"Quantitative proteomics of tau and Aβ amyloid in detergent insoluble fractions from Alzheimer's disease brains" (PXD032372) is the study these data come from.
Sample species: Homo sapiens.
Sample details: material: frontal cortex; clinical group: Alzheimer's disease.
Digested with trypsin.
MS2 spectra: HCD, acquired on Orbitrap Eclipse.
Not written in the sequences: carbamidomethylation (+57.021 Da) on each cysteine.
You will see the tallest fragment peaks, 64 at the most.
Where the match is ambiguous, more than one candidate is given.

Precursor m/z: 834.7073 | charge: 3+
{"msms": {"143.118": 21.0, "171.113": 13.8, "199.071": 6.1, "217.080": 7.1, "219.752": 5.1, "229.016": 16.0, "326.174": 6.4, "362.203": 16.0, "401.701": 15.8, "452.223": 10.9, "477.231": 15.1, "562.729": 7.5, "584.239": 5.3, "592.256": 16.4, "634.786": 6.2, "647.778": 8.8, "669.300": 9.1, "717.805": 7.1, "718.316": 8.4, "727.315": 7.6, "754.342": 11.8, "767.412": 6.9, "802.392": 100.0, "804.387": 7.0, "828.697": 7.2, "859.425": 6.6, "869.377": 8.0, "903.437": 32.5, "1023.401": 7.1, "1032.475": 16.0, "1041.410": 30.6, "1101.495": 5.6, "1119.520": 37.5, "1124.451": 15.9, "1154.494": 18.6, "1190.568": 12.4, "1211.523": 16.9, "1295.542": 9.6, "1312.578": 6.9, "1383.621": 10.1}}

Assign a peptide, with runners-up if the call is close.
1) AVTDTHEN(deam)GDLGTASETPLDDGASK | 95%

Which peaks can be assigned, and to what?
143.118 (a2), 171.113 (b2), 199.071 (TD-H2O internal), 217.080 (TD internal), 362.203 (y4), 401.701 (y8 2+), 452.223 (y9 2+), 477.231 (y5), 592.256 (y6), 647.778 (b13-H2O 2+), 727.315 (b15-NH3 2+), 754.342 (b7), 802.392 (y8), 828.697 (prec-H2O 3+), 869.377 (b8), 903.437 (y9), 1023.401 (b10-H2O), 1032.475 (y10), 1041.410 (b10), 1101.495 (y11-H2O), 1119.520 (y11), 1154.494 (b11), 1190.568 (y12), 1211.523 (b12), 1295.542 (b13-NH3), 1312.578 (b13), 1383.621 (b14)